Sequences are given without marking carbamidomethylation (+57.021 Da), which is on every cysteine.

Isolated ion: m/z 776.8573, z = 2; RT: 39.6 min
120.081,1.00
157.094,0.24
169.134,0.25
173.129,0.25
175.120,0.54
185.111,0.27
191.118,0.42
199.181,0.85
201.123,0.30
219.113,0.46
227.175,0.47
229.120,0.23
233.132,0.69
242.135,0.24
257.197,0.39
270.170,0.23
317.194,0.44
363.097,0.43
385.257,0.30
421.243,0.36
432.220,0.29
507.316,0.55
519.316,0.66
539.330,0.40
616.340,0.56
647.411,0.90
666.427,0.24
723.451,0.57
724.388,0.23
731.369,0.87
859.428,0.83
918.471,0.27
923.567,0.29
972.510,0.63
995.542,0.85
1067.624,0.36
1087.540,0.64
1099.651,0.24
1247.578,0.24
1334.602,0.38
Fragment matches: 175.120 y1 +R; 317.194 y3 +AA; 432.220 y4 +D; 616.340 y6 +AL; 731.369 y7 +D; 859.428 y8 +Q; 972.510 y9 +L; 1087.540 y10 +D; 1247.578 y11 +C; 1334.602 y12 +S; 219.113 b2 +FA; 191.118 a2; 363.097 internal-SCD; 120.081 immonium F
Ranking: {"FASCDLQDALDAAR": "very strong, 99%"}
Formula: C64H101N19O24S
Theoretical neutral mass: 1551.6988 Da
Mass error: +0.8 ppm
Share of listed intensity explained: 42%
Bonds covered: 10 of 13
Precursor neutral mass: 1551.700 Da
Order not fixed by the main ion series: F1-A2, A9-L10

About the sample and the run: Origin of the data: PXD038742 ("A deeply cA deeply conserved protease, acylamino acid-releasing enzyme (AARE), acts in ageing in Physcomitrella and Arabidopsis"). Sample details: organism: Physcomitrella patens. Proteins were subjected to digestion with trypsin. Acquired on Q Exactive.